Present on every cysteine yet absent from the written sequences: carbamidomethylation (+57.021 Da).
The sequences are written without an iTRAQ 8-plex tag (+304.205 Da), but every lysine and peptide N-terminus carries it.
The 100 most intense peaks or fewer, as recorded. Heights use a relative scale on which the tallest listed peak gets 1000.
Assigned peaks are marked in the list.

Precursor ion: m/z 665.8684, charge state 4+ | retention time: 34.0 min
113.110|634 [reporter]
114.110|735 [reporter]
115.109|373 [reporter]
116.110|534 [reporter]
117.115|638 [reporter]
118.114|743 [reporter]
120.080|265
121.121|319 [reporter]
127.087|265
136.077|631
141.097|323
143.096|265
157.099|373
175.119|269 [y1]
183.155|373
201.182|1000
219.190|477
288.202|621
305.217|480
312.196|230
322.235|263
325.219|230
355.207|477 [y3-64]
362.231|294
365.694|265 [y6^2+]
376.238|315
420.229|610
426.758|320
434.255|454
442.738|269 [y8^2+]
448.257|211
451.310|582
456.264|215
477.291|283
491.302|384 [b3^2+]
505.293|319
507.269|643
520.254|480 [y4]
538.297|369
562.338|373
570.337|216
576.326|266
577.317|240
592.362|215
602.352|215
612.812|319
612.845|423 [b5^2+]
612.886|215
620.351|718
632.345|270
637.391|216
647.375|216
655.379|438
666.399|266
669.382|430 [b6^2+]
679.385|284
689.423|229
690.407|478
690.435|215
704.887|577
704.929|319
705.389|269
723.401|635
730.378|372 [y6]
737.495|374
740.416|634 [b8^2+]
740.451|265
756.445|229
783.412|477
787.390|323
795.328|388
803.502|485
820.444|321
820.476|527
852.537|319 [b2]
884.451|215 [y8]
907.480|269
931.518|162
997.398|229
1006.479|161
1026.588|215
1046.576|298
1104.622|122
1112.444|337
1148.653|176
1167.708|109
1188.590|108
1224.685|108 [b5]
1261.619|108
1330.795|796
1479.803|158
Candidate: KDEWGLAAPISPGPLTPM[+15.9949]R
Confidence: probable
Formula: C106[13C]14H194N30[15N]2O33S
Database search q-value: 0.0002
Protein's organism: Rattus norvegicus
Measured neutral mass: 2659.444 Da
Order not shown by the fragments: K1-D2, W4-G5, P9-S11, P12-G13, P14-L15, T16-M18

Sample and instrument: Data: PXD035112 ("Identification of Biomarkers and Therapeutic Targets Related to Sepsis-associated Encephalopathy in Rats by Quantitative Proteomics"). Sample source (organism): Rattus norvegicus. Recorded for this sample: strain: Sprague-Dawley; material: whole brain tissue; time: 24 h after surgery; mixed groups: cecal ligation and puncture sepsis and sham surgery. The digest was prepared with trypsin. Measured on TripleTOF 5600.